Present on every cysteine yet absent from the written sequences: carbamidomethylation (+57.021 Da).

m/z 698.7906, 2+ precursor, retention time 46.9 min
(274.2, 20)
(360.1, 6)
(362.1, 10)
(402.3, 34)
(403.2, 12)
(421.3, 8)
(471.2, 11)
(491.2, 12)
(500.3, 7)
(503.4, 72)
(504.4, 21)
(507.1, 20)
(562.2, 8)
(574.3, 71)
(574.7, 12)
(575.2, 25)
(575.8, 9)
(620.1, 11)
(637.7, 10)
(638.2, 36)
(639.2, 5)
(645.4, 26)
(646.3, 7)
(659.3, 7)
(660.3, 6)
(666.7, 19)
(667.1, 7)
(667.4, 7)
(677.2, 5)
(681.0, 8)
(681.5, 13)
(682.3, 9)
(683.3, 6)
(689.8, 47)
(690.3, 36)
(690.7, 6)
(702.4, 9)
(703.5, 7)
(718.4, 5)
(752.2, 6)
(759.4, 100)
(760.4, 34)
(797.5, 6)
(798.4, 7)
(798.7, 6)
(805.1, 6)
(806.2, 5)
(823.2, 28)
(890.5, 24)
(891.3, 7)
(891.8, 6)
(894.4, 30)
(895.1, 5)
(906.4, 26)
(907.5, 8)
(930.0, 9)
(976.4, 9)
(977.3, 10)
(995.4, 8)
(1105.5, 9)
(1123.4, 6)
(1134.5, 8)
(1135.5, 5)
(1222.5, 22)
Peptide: MDDEM[+15.9949]GGAATQVR
Reliability: uncertain, 60%
Could also be: M[+15.9949]DDEMGGAATQVR (uncertain, 40%)
The peaks do not settle the modification site.
Protein match: HP domain-containing protein (AB1Y20_017897, A0AB34JQ23); Residues: 475-487; Organism: Prymnesium parvum; Precursor neutral mass: 1395.567 Da
Ion assignments (top candidate): 274.2 y2 | 362.1 b3 | 402.3 y3 | 403.2 y3 isotope | 491.2 b4 | 503.4 y4 | 504.4 y4 isotope | 574.3 y5 | 620.1 b5-H2O | 638.2 b5 | 639.2 b5 isotope | 645.4 y6 | 646.3 y6 isotope | 677.2 b6-H2O | 689.8 precursor-H2O++ | 702.4 y7 | 752.2 b7 | 759.4 y8 | 760.4 y8 isotope | 823.2 b8 | 894.4 b9 | 906.4 y9 | 907.5 y9 isotope | 977.3 b10-H2O | 995.4 b10 | 1105.5 b11-H2O | 1123.4 b11 | 1222.5 b12

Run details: Derived from Prymnesium parvum. Recorded for this sample: strain: 12B1; material: lyophilized cell pellet; extract: tryptic peptides (urea/SDS lysate). Enzymatic digestion was performed using trypsin. MS instrument: Orbitrap Fusion | fragmentation: CID. Fragments were measured at unit resolution, so match them within 0.5 m/z.